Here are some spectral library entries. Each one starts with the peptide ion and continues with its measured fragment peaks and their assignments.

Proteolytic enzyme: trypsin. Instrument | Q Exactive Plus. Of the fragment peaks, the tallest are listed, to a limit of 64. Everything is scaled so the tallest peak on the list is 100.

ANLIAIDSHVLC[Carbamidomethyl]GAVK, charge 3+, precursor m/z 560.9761
```text
120.081	100.0
129.102	21.9 "y1-18"
130.086	14.3 "y1-17"
136.075	30.4
141.066	12.3
147.113	23.3 "y1"
157.097	16.3
157.133	11.3
159.091	5.4
169.060	10.5 "b2-17"
173.129	6.3
175.118	11.7
185.128	4.8
186.087	43.6 "b2"
186.124	11.2
199.180	11.8
201.123	4.8
205.100	16.4
227.175	12.1
233.095	11.1
233.164	29.5
235.106	5.3
235.144	10.2
243.132	4.2
254.148	4.9
258.108	5.2
260.196	4.3
261.159	4.5
276.132	4.3
299.171	16.6 "b3"
304.161	26.2
306.107	4.2
333.176	4.7
342.182	4.6
345.216	12.3
367.232	13.4
447.171	11.0
451.215	4.5
480.712	10.5
494.712	5.0
503.715	27.4
532.272	6.3
551.743	10.4
601.371	11.6
602.372	13.8
623.310	5.1
635.333	12.5 "y12^2"
647.354	12.5 "y6"
669.327	14.2
731.422	4.6
746.418	11.2 "y7"
775.423	4.7
816.401	4.8
841.462	4.8
842.452	17.4
858.473	4.6
859.478	11.7
862.364	4.3
883.472	4.6 "y8"
888.509	22.3
970.512	4.7 "y9"
1024.487	5.6
1042.503	4.7
1085.536	5.6 "y10"
```
Match probability: 99%

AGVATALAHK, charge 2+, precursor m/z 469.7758
```text
70.066	37.4
72.081	100.0 "immonium V"
84.081	18.5 "immonium K-17"
86.097	10.8 "immonium L/I"
101.071	3.8 "a2"
110.071	21.8 "immonium H"
120.081	4.4
129.066	6.1 "b2"
129.102	24.2 "y1-18"
130.086	13.3 "y1-17"
136.076	2.5
141.102	16.2
143.118	5.5 "int VA-28"
147.113	20.0 "y1"
155.081	2.3 "int AT-18"
156.076	4.0
157.097	6.0 "int GV"
169.097	30.2
171.112	5.8 "int VA"
173.092	3.7 "int AT"
183.112	9.2
200.139	3.7 "a3"
209.103	10.3 "int AH"
226.118	5.0
228.134	30.0 "b3"
237.134	3.8
254.149	3.6
262.139	7.8
266.161	9.9 "y2-18"
268.167	3.2
271.175	4.7 "a4"
284.171	21.8 "y2"
296.134	2.2
299.170	4.2 "b4"
308.170	3.8
322.187	3.8 "int LAH"
335.679	6.0
336.166	2.8
347.205	3.4 "y7-18^2"
355.208	10.7 "y3"
385.213	2.2
396.741	2.6 "y8-18^2"
405.226	3.1
420.733	2.3
434.255	2.9 "y9^2"
462.256	7.2
476.261	3.6
494.273	4.2
524.243	5.7
533.292	11.3
537.314	3.2
539.329	16.3 "y5"
563.291	2.4
565.305	6.5
622.361	2.8 "y6-18"
640.376	32.8 "y6"
670.349	12.0
693.404	9.2 "y7-18"
711.413	44.1 "y7"
769.418	7.9
791.405	2.7
810.476	2.6 "y8"
840.454	6.0
867.500	2.5 "y9"
```
Match probability: 99%

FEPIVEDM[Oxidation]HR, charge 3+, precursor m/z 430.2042
```text
91.055	1.5
97.452	3.9
98.978	2.5
98.984	70.4
101.071	2.1
101.615	1.5
102.055	8.7 "immonium E"
103.054	2.1
110.071	5.1 "immonium H"
120.081	100.0 "immonium F"
129.066	2.7
129.102	17.3
130.086	4.3
136.075	8.5
147.077	1.8
147.112	10.6
159.077	5.9
175.119	15.8 "y1"
176.107	2.3
181.097	1.5
183.149	59.7
185.165	5.9
186.091	12.9
197.127	1.7
199.180	1.7
201.123	4.7
204.102	2.1
208.953	27.0
210.950	13.2
211.144	21.9
213.159	2.6
221.128	3.0
229.117	2.5
231.113	1.5
249.123	52.9 "a2"
277.118	11.4 "b2"
283.144	2.5
310.211	2.3 "int PIV"
312.177	3.0 "y2"
315.202	5.5
318.922	2.5
320.920	7.0
329.157	22.7
359.028	6.7
360.029	14.5
395.214	8.1 "y3-64"
401.679	2.8 "y6^2"
459.213	6.5 "y3"
510.241	6.4 "y4-64"
549.286	2.4
574.239	5.7 "y4"
639.283	11.8 "y5-64"
701.417	2.2
703.276	16.8 "y5"
738.352	29.3 "y6-64"
758.427	3.7
802.349	26.1 "y6"
851.436	5.7 "y7-64"
915.436	2.5 "y7"
```
Match probability: 99%